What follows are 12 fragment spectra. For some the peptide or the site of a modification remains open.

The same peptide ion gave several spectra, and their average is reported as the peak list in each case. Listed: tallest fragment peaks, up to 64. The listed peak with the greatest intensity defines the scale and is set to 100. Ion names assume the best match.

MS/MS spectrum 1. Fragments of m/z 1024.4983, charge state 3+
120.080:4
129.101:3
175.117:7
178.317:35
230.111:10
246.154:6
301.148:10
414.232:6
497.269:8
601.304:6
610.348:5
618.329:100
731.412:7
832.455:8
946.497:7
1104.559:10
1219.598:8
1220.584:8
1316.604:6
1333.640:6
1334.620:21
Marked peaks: 120.080 -> immonium F | 175.117 -> y1 | 230.111 -> b3 | 246.154 -> y2 | 301.148 -> b4 | 414.232 -> b5 | 497.269 -> b6-H2O | 601.304 -> y5-NH3 | 610.348 -> b7-H2O | 618.329 -> y5 | 731.412 -> y6 | 832.455 -> y7 | 946.497 -> y8 | 1104.559 -> y10 | 1219.598 -> y11 | 1220.584 -> y11 M+1 | 1316.604 -> y12-H2O | 1334.620 -> y12
Matches:
* TGAALTLDGATFSSETTLN(+0.98)N(+0.98)GTNTIPFQAR 85%

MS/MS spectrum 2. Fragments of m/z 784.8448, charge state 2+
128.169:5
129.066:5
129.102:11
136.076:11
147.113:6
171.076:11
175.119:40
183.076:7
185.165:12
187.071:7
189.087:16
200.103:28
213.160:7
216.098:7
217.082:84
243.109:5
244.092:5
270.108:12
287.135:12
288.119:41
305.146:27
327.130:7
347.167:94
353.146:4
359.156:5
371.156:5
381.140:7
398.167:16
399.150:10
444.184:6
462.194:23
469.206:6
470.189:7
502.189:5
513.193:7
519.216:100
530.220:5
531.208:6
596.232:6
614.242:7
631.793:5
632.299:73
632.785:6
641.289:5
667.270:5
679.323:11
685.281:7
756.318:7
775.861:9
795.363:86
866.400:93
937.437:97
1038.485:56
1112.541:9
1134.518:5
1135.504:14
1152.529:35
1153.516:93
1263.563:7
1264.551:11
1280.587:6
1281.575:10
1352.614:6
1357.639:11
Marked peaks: 136.076 -> immonium Y | 175.119 -> y1 | 187.071 -> internal DA | 189.087 -> a2 | 200.103 -> internal AQ | 216.098 -> internal QN(+0.98)-CO | 217.082 -> b2 | 244.092 -> internal QN(+0.98) | 270.108 -> b3-H2O | 288.119 -> b3 | 347.167 -> y3 | 359.156 -> internal N(+0.98)TAA | 398.167 -> b4-H2O | 399.150 -> b4-NH3 | 444.184 -> y4-H2O | 462.194 -> y4 | 502.189 -> y5-NH3 | 513.193 -> b5-H2O | 519.216 -> y5 | 531.208 -> b5 | 614.242 -> b6-H2O | 632.299 -> y6 | 641.289 -> y12++ | 685.281 -> b7-H2O | 756.318 -> b8-H2O | 795.363 -> y7 | 866.400 -> y8 | 937.437 -> y9 | 1038.485 -> y10 | 1135.504 -> y11-H2O | 1153.516 -> y11 | 1263.563 -> y12-H2O | 1264.551 -> y12-NH3 | 1281.575 -> y12 | 1352.614 -> y13
Matches:
* TDAQN(+0.98)TAAYIGN(+0.98)GDR 98%

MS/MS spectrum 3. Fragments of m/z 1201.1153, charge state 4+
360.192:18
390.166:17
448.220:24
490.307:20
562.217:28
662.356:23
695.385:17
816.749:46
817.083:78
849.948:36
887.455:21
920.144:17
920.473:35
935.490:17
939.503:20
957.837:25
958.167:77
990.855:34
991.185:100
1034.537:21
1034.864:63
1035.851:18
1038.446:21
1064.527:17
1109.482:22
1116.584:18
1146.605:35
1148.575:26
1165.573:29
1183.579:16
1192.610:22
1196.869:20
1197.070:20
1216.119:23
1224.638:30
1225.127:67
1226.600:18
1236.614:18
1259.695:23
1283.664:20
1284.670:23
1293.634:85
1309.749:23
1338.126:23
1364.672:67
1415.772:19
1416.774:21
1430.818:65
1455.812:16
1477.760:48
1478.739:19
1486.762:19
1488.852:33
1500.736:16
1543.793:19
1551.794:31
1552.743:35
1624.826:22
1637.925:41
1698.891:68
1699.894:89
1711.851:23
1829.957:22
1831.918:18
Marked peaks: 817.083 -> b20+++ | 849.948 -> y16++ | 1146.605 -> y10 | 1148.575 -> b30+++ | 1196.869 -> precursor-NH3++++ | 1216.119 -> b20-H2O++ | 1225.127 -> b20++ | 1259.695 -> y11 | 1415.772 -> y13 | 1416.774 -> y13 M+1 | 1477.760 -> b25-H2O++ | 1486.762 -> b25++ | 1543.793 -> b26-NH3++ | 1698.891 -> y16 | 1699.894 -> y16 M+1 | 1829.957 -> y17 | 1831.918 -> y33++
Matches:
* TFN(+0.98)EFFVRPLRDEVRPIDTDPN(+0.98)VLVMPADGVISQLGKIEEDK 60%

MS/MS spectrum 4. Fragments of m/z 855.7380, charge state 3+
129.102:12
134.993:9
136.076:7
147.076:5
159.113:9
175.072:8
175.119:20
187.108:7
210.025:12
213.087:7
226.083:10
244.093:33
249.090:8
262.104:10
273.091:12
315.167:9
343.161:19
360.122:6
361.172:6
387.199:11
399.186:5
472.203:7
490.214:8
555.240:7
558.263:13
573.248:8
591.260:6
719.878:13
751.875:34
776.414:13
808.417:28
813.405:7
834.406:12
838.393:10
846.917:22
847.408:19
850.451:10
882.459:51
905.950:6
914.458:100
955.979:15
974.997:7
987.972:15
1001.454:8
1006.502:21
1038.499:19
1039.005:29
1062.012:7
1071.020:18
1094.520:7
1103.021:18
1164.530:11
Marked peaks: 147.076 -> a2 | 159.113 -> internal SV-CO | 175.072 -> b2 | 175.119 -> y1 | 187.108 -> internal SV | 213.087 -> internal PD | 244.093 -> b3-H2O | 249.090 -> internal TM(+15.99) | 262.104 -> b3 | 343.161 -> b4-H2O | 360.122 -> internal M(+15.99)PD | 361.172 -> b4 | 387.199 -> y3 | 472.203 -> b5-H2O | 490.214 -> b5 | 558.263 -> y5 | 573.248 -> b6-H2O | 591.260 -> b6 | 719.878 -> y13-CH4SO++ | 751.875 -> y13++ | 776.414 -> y14-CH4SO++ | 808.417 -> y14++ | 834.406 -> precursor-CH4SO+++ | 882.459 -> y16-CH4SO++ | 905.950 -> y16-NH3++ | 914.458 -> y16++ | 955.979 -> y17-CH4SO++ | 987.972 -> y17++ | 1001.454 -> y9-CH4SO | 1006.502 -> y18-CH4SO++ | 1038.499 -> y18++ | 1039.005 -> y18++ M+1 | 1071.020 -> y19-CH4SO++ | 1103.021 -> y19++
Matches:
* SSSVETM(+15.99)PDLPLKVM(+15.99)M(+15.99)NVGNPDR 99%

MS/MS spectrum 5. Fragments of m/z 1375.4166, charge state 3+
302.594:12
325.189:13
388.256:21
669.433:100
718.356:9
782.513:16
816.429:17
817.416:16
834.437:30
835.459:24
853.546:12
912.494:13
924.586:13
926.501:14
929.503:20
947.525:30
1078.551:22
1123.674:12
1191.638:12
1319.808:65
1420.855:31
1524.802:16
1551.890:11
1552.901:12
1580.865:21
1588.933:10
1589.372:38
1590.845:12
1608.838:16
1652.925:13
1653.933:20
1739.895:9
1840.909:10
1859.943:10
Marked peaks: 325.189 -> internal PVQ | 388.256 -> y4 | 669.433 -> y7 | 718.356 -> b7-NH3 | 782.513 -> y8 | 816.429 -> b8-H2O | 817.416 -> b8-NH3 | 834.437 -> b8 | 853.546 -> y9 | 924.586 -> y10 | 929.503 -> b9-H2O | 947.525 -> b9 | 1123.674 -> y12 | 1319.808 -> y14 | 1420.855 -> y15 | 1551.890 -> y16 | 1552.901 -> y16 M+1 | 1580.865 -> y31-NH3++ | 1589.372 -> y31++ | 1652.925 -> y17 | 1653.933 -> y17 M+1
Matches:
* TAFSTLNVLPPAQLTN(+0.98)LNELGYLTMTPVQAAALPAILAGK 50%
* TAFSTLNVLPPAQLTNLN(+0.98)ELGYLTMTPVQAAALPAILAGK 40%
Localization is not certain.

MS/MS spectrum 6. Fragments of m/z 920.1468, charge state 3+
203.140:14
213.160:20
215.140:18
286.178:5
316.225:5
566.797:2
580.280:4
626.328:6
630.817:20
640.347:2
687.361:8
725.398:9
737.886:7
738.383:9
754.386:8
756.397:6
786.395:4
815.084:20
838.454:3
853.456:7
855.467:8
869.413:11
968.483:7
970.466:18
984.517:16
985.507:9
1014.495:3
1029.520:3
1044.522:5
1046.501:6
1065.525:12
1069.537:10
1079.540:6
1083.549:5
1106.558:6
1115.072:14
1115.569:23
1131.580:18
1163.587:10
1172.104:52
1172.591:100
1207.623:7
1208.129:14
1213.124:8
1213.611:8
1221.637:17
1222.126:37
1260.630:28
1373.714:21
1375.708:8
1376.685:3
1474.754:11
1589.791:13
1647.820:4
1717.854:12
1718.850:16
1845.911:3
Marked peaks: 203.140 -> y2 | 213.160 -> internal VI | 215.140 -> b2 | 286.178 -> b3 | 316.225 -> y3 | 630.817 -> b11++ | 687.361 -> b12++ | 737.886 -> b13++ | 738.383 -> b7-H2O | 756.397 -> b7 | 786.395 -> b14-H2O++ | 838.454 -> b8-NH3 | 855.467 -> b8 | 984.517 -> b9 | 985.507 -> b9 M+1 | 1079.540 -> b21++ | 1106.558 -> b22-NH3++ | 1115.072 -> b22++ | 1115.569 -> b22++ M+1 | 1131.580 -> b10 | 1163.587 -> b23-H2O++ | 1172.591 -> b23++ | 1213.124 -> b24-H2O++ | 1213.611 -> b24-NH3++ | 1222.126 -> b24++ | 1260.630 -> b11 | 1373.714 -> b12 | 1474.754 -> b13 | 1589.791 -> b14 | 1717.854 -> b16 | 1718.850 -> b16 M+1
Matches:
* TLAEGQRVEFEITN(+0.98)GAKGPSAAN(+0.98)VIAL 99%

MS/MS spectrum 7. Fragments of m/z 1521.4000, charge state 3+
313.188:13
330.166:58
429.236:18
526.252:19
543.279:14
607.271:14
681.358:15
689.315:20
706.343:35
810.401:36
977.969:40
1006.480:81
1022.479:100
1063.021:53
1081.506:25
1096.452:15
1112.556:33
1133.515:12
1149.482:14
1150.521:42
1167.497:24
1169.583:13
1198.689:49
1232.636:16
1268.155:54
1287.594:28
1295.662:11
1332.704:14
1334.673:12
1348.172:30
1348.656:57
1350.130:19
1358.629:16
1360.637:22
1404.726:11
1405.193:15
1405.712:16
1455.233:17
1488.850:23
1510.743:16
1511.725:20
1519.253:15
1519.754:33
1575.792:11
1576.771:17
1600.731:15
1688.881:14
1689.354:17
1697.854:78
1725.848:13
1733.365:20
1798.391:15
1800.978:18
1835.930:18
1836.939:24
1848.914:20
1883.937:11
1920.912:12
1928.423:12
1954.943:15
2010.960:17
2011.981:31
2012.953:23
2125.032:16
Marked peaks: 313.188 -> internal VVN | 330.166 -> b3 | 429.236 -> b4 | 526.252 -> b5-NH3 | 543.279 -> b5 | 681.358 -> y5 | 689.315 -> b6-NH3 | 706.343 -> b6 | 810.401 -> y6 | 977.969 -> y17++ | 1006.480 -> y18++ | 1022.479 -> y8 | 1063.021 -> y19++ | 1096.452 -> b9 | 1112.556 -> y20++ | 1133.515 -> y9-NH3 | 1149.482 -> b10-H2O | 1167.497 -> b10 | 1268.155 -> y23++ | 1287.594 -> y10 | 1348.172 -> y24++ | 1348.656 -> y24++ M+1 | 1358.629 -> y11 | 1404.726 -> y25++ | 1455.233 -> y26++ | 1510.743 -> y27-H2O++ | 1519.754 -> y27++ | 1600.731 -> y13 | 1689.354 -> y30-H2O++ | 1697.854 -> b31-H2O++ | 1798.391 -> y32++ | 1848.914 -> y33++ | 1954.943 -> y17
Matches:
* TEVVNYC(+57.02)TEAPFIQ(+0.98)TLC(+57.02)PTLVLGPGSINQAHQPDEYLETR 90%
* TEVVN(+0.98)YC(+57.02)TEAPFIQTLC(+57.02)PTLVLGPGSINQAHQPDEYLETR 5%
Localization is not certain.

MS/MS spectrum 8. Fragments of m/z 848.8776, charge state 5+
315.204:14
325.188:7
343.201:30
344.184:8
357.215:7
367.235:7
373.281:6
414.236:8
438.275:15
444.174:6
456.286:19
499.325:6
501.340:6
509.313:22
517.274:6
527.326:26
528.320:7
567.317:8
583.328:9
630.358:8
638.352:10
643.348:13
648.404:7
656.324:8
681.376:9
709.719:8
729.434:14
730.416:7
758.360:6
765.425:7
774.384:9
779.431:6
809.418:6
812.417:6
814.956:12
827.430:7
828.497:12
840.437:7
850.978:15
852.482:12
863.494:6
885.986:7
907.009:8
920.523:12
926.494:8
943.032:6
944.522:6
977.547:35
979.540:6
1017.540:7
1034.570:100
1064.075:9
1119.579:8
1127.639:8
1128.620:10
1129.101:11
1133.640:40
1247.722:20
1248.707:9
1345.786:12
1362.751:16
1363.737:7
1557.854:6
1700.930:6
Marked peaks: 315.204 -> a4 | 325.188 -> b4-H2O | 343.201 -> b4 | 357.215 -> internal LGVS | 367.235 -> internal PLGV | 373.281 -> y3 | 438.275 -> b5-H2O | 444.174 -> internal ENAE | 456.286 -> b5 | 499.325 -> a6 | 501.340 -> y4 | 509.313 -> b6-H2O | 527.326 -> b6 | 528.320 -> b6 M+1 | 567.317 -> y11++ | 648.404 -> y5 | 828.497 -> b18-H2O++ | 863.494 -> y7 | 920.523 -> y8 | 943.032 -> y18-NH3++ | 944.522 -> b20++ | 977.547 -> y9 | 1017.540 -> y10-NH3 | 1034.570 -> y10 | 1128.620 -> y22++ | 1133.640 -> y11 | 1345.786 -> y13
Matches:
* TAAVLAPLGVSVTGIHSVVDPVAAIENAEIVIVGGGNTFQLLK 90%

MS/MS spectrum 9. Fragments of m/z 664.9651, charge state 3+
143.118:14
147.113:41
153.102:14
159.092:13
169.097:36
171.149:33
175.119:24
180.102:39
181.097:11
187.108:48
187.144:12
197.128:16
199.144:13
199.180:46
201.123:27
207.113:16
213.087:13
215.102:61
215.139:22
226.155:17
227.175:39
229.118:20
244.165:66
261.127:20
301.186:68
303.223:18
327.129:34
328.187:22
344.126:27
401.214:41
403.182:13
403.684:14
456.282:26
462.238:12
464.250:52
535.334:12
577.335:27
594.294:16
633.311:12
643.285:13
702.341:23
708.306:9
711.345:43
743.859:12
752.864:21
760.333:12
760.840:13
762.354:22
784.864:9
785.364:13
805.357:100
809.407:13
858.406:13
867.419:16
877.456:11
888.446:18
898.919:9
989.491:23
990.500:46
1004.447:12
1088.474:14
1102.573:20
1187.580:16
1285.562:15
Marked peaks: 147.113 -> y1 | 226.155 -> y2-H2O | 244.165 -> y2 | 344.126 -> internal PMD | 403.182 -> y7++ | 462.238 -> y4 | 535.334 -> b5-H3PO4 | 633.311 -> b5 | 708.306 -> y6 | 762.354 -> b6 | 805.357 -> y7
Matches:
* S(+79.97)RPIVEPDN(+0.98)VPMDMSPK 90%

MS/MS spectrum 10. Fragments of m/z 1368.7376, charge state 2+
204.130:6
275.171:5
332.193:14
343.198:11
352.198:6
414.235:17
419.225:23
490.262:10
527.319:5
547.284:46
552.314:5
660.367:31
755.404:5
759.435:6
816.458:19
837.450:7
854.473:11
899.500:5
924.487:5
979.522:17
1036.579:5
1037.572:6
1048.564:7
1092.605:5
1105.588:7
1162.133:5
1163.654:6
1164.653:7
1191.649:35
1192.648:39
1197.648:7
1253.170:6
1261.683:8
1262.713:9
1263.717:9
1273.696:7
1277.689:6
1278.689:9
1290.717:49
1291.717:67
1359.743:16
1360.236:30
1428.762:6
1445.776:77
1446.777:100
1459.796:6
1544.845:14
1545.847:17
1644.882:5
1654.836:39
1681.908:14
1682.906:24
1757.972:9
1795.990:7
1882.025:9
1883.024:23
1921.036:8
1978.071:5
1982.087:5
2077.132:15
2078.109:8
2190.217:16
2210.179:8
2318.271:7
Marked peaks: 204.130 -> y2 | 275.171 -> y3 | 332.193 -> y4 | 343.198 -> b3 | 414.235 -> b4 | 419.225 -> y5 | 490.262 -> y6 | 527.319 -> b5 | 547.284 -> y7 | 660.367 -> y8 | 759.435 -> y9 | 816.458 -> y10 | 837.450 -> b8-H2O | 924.487 -> b9-H2O | 979.522 -> y11 | 1037.572 -> b10-H2O | 1048.564 -> y22++ | 1092.605 -> y12 | 1105.588 -> y23++ | 1162.133 -> y24++ | 1164.653 -> a11 | 1192.648 -> b11 | 1197.648 -> y25++ | 1253.170 -> y26-NH3++ | 1261.683 -> y26++ | 1263.717 -> a12 | 1273.696 -> b12-H2O | 1277.689 -> y14 | 1278.689 -> y14 M+1 | 1291.717 -> b12 | 1359.743 -> precursor-H2O++ | 1360.236 -> precursor-NH3++ | 1428.762 -> y16-NH3 | 1445.776 -> y16 | 1446.777 -> y16 M+1 | 1459.796 -> b14 | 1544.845 -> y17 | 1545.847 -> y17 M+1 | 1644.882 -> b16 | 1681.908 -> y18 | 1682.906 -> y18 M+1 | 1757.972 -> b17 | 1882.025 -> y20 | 1921.036 -> b18 | 1978.071 -> b19 | 2077.132 -> b20 | 2078.109 -> y22-H2O | 2190.217 -> b21 | 2210.179 -> y23 | 2318.271 -> b23
Matches:
* TIQALNN(+0.98)VSLHVPAGQIYGVIGASGAGK 50%
* TIQALN(+0.98)NVSLHVPAGQIYGVIGASGAGK 25%
* TIQALNNVSLHVPAGQ(+0.98)IYGVIGASGAGK 20%
Localization is not certain.

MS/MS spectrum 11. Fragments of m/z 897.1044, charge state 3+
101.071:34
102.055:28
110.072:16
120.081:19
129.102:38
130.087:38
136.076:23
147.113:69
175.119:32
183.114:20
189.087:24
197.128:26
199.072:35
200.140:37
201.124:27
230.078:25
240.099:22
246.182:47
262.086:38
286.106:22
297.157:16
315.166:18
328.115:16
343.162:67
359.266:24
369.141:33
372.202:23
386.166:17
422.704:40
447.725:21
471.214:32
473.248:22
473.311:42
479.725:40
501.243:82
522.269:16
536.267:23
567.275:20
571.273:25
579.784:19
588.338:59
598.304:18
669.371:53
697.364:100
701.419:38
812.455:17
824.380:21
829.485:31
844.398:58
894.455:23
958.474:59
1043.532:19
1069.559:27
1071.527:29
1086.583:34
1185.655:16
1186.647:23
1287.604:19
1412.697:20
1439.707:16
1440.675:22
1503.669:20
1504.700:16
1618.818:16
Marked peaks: 101.071 -> immonium Q | 102.055 -> immonium E | 129.102 -> y1-H2O | 130.087 -> y1-NH3 | 147.113 -> y1 | 183.114 -> internal LS-H2O | 197.128 -> internal PV | 199.072 -> b2-NH3 | 201.124 -> internal LS | 230.078 -> internal DN | 246.182 -> y2 | 262.086 -> internal M(+15.99)N | 297.157 -> internal NLS-H2O | 315.166 -> internal NLS | 343.162 -> internal LDN | 359.266 -> y3 | 372.202 -> b3 | 422.704 -> b7++ | 471.214 -> b8-NH3++ | 473.248 -> a4 | 473.311 -> y4 | 479.725 -> b8++ | 501.243 -> b4 | 536.267 -> b9++ | 571.273 -> b10-NH3++ | 579.784 -> b10++ | 588.338 -> y5 | 598.304 -> b5 | 669.371 -> a6 | 697.364 -> b6 | 701.419 -> y6 | 812.455 -> y7-NH3 | 829.485 -> y7 | 844.398 -> b7 | 894.455 -> b8-CH4SO | 1043.532 -> a9 | 1069.559 -> y9-H2O | 1071.527 -> b9 | 1186.647 -> y10 | 1287.604 -> b11 | 1503.669 -> b13
Matches:
* TNREPVM(+15.99)NLSESEVQ(+0.98)EQLDNLVK 95%

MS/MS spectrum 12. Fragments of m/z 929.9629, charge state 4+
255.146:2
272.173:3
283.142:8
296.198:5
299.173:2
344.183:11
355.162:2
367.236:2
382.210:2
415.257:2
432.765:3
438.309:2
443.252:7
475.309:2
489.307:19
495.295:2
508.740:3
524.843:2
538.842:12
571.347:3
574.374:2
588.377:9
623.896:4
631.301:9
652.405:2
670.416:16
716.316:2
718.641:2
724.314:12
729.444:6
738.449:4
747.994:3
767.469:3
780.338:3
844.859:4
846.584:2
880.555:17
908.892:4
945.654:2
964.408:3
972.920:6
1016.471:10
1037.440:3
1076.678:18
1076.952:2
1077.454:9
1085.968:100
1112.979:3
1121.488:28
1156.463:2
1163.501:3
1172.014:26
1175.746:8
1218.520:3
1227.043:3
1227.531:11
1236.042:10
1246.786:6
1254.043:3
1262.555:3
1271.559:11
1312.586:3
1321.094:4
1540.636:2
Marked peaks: 255.146 -> y2-NH3 | 272.173 -> y2 | 296.198 -> internal PVV | 299.173 -> internal VAQ | 344.183 -> b3 | 355.162 -> internal PEQ | 367.236 -> internal PVVA | 415.257 -> a4 | 438.309 -> internal KVPL | 443.252 -> b4 | 489.307 -> b9++ | 495.295 -> internal PVVAQ | 508.740 -> y9++ | 538.842 -> b10++ | 571.347 -> b5 | 588.377 -> b11++ | 623.896 -> b12++ | 631.301 -> y6 | 652.405 -> b6-H2O | 670.416 -> b6 | 724.314 -> y19+++ | 729.444 -> b14-H2O++ | 738.449 -> b14++ | 747.994 -> y20+++ | 767.469 -> b7 | 780.338 -> y14++ | 844.859 -> y15++ | 880.555 -> b8 | 908.892 -> y16++ | 964.408 -> y17-NH3++ | 972.920 -> y17++ | 1016.471 -> y9 | 1037.440 -> y18++ | 1076.678 -> b10 | 1076.952 -> y19-H2O++ | 1077.454 -> y19-NH3++ | 1085.968 -> y19++ | 1112.979 -> y20-NH3++ | 1121.488 -> y20++ | 1163.501 -> y21-NH3++ | 1172.014 -> y21++ | 1175.746 -> b11 | 1227.043 -> y22-H2O++ | 1227.531 -> y22-NH3++ | 1236.042 -> y22++ | 1246.786 -> b12 | 1262.555 -> y23-H2O++ | 1271.559 -> y23++ | 1312.586 -> y24-NH3++ | 1321.094 -> y24++
Matches:
* TELVKVPLPVVAQTAPEQQEENNADNRDNGGMPR 99%

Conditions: Organism of origin: Escherichia coli. The fragmentation method was HCD.